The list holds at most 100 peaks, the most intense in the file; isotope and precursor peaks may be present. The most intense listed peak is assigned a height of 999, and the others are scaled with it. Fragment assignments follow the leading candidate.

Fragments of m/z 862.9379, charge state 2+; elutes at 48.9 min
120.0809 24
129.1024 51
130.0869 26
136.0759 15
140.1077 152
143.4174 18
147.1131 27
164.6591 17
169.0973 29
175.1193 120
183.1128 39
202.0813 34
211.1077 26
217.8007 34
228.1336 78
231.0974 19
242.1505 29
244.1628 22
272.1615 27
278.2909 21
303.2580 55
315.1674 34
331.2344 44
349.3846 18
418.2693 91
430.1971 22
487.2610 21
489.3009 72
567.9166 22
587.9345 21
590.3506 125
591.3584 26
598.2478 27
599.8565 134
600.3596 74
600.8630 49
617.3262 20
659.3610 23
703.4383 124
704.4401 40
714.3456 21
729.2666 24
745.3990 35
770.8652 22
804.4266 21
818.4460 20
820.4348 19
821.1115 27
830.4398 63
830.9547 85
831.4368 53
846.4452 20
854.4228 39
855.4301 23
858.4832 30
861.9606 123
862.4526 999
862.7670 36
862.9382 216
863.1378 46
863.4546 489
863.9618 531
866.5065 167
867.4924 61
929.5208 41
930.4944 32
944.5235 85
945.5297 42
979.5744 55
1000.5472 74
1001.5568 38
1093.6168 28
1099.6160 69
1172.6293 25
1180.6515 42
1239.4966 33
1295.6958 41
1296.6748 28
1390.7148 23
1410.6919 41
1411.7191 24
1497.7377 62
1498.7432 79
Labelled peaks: 147.1131 y1 +K, 331.2344 y2 +K(prop), 418.2693 y3 +S, 489.3009 y4 +A, 590.3506 y5 +T, 703.4383 y6 +L, 866.5065 y7 +Y, 979.5744 y8 +L, 1093.6168 y9 +N, 1180.6515 y10 +S, 1295.6958 y11 +D, 1410.6919 y12 +D, 1497.7377 y13 +S, 228.1336 b2 +IN, 315.1674 b3 +S, 430.1971 b4 +D, 129.1024 y1-H2O, 130.0869 y1-NH3, 211.1077 b2-NH3, 729.2666 b7-NH3, 854.4228 precursor-NH3++, 862.9382 precursor++, 136.0759 Imm-Y, 591.3584 y5 M+1, 704.4401 y6 M+1, 1498.7432 y13 M+1
Rank 1: INSDDSNLYLTASK(prop)K (probable)
Molecular formula: C74H121N19O28 | Calculated monoisotopic mass: 1723.8628 Da | Precursor mass error: -0.9 ppm | Matched intensity: 27% | Backbone bonds with an ion: 13 of 14 | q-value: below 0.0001 | Taxon: Homo sapiens

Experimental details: Organism: Homo sapiens. Proteolytic enzyme: trypsin. Fragmentation by HCD; spectra measured on Q Exactive HF.